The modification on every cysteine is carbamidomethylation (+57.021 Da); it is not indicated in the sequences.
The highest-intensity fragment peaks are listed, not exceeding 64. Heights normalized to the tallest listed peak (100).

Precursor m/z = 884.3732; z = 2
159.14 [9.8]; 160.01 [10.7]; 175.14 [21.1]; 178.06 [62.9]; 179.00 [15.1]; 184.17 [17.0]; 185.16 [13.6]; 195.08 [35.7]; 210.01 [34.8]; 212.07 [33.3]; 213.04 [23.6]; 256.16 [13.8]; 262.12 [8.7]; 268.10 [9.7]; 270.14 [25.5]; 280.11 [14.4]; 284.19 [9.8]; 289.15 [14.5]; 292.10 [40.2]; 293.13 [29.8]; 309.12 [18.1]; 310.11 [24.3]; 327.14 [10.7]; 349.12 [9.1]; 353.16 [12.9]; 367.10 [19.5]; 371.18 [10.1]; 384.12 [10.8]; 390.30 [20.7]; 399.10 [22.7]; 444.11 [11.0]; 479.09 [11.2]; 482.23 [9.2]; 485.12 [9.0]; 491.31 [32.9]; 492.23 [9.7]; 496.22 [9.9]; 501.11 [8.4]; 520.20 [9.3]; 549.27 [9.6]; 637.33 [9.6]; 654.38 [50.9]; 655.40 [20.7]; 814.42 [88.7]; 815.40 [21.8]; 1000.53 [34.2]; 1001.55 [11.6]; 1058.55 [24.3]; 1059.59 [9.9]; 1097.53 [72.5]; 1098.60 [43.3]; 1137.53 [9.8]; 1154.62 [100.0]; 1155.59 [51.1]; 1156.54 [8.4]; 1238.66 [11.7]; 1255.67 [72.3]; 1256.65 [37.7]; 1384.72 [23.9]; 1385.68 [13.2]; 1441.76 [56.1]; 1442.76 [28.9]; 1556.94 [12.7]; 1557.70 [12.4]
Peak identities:
| m/z | ion |
|---|---|
| 175.14 | y1+ +R |
| 289.15 | y2+ +N |
| 390.30 | y3+ +T |
| 491.31 | y4+ +T |
| 654.38 | y5+ +Y |
| 814.42 | y6+ +C |
| 1000.53 | y7+ +W |
| 1097.53 | y8+ +P |
| 549.27 | y8++ |
| 1154.62 | y9+ +G |
| 1255.67 | y10+ +T |
| 1384.72 | y11+ +E |
| 1441.76 | y12+ +G |
| 212.07 | b2+ +NP |
| 327.14 | b3+ +D |
| 384.12 | b4+ +G |
| 637.33 | y5-NH3+ |
| 1137.53 | y9-NH3+ |
| 1238.66 | y10-NH3+ |
| 195.08 | b2-NH3+ |
| 309.12 | b3-H2O+ |
| 310.11 | b3-NH3+ |
| 367.10 | b4-NH3+ |
| 496.22 | b5-NH3+ |
| 184.17 | a2+ |
| 159.14 | imm(W) |
| 492.23 | y4+ M+1 |
| 655.40 | y5+ M+1 |
| 815.40 | y6+ M+1 |
| 1001.55 | y7+ M+1 |
| 1098.60 | y8+ M+1 |
| 1155.59 | y9+ M+1 |
| 1256.65 | y10+ M+1 |
| 1385.68 | y11+ M+1 |
| 1442.76 | y12+ M+1 |
Likeliest peptide: NPDGETGPWCYTTNR - firm
PTMs: only the fixed ones
Formula: C74H106N22O27S
Theoretical neutral mass: 1766.7318 Da
Intensity explained: 68%
Bond coverage: 13 of 14
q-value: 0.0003
Neutral mass: 1766.732 Da

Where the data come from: Digested with trypsin. Fragmentation | HCD. Low-resolution MS/MS; allow 0.5 m/z on fragment masses.